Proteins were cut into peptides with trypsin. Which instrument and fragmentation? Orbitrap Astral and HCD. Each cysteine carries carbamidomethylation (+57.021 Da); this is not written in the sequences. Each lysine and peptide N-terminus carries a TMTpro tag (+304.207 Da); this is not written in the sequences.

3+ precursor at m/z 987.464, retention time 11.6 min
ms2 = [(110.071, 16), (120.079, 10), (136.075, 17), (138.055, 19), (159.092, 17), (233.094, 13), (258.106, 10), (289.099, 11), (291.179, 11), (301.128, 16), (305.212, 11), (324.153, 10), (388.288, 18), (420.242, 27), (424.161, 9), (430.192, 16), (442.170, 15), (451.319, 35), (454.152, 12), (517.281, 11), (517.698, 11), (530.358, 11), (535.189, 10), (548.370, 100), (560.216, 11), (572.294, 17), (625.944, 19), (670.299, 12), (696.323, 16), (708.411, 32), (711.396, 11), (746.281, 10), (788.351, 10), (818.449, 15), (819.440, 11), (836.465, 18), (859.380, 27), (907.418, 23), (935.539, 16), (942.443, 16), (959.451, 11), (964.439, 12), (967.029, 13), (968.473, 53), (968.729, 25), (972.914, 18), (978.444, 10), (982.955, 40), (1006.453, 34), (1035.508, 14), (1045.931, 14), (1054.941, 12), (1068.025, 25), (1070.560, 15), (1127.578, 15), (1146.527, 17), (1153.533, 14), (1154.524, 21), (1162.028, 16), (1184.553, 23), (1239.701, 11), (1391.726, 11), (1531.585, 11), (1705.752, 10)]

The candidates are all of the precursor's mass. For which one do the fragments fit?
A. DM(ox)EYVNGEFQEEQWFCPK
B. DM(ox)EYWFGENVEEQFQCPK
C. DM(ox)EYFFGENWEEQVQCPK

Answer: C
Matched b and y ions by option: 6 for A, 7 for B and 10 for C.

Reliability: 99%
Annotation:
548.370,y2
451.319,y1
1006.453,b5
708.411,y3
859.380,b4
420.242,b1
836.465,y4
136.075,imm Y
159.092,imm W
696.323,b3
935.539,y5
818.449,y4-H2O
1153.533,b6
819.440,y4-NH3
120.079,imm F